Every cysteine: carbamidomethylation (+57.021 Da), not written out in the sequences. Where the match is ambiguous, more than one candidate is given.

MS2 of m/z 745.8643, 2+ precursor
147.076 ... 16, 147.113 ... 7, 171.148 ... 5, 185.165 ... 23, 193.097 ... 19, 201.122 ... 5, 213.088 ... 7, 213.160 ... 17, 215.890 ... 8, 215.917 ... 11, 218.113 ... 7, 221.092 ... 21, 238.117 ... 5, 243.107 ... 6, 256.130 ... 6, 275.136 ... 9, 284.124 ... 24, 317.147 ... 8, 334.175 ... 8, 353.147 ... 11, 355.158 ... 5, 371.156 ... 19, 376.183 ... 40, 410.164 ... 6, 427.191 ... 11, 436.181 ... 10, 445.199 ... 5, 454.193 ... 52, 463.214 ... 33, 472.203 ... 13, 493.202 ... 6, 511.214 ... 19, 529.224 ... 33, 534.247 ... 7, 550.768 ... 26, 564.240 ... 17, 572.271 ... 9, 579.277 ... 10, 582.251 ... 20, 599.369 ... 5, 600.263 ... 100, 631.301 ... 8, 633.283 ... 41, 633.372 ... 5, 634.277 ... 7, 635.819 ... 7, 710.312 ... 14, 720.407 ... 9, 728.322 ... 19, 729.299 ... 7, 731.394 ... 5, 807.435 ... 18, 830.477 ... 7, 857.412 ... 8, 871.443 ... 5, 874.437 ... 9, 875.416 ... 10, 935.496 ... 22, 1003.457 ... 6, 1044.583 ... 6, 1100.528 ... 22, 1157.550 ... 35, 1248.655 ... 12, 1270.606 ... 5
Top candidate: unassigned
Measured neutral mass: 1489.714 Da

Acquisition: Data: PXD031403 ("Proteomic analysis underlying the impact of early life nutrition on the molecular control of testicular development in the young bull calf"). Sample species: Bos taurus. Sample details: material: testes parenchyma. The proteins were cleaved with trypsin. The spectra come from Q Exactive, and fragmentation was by HCD.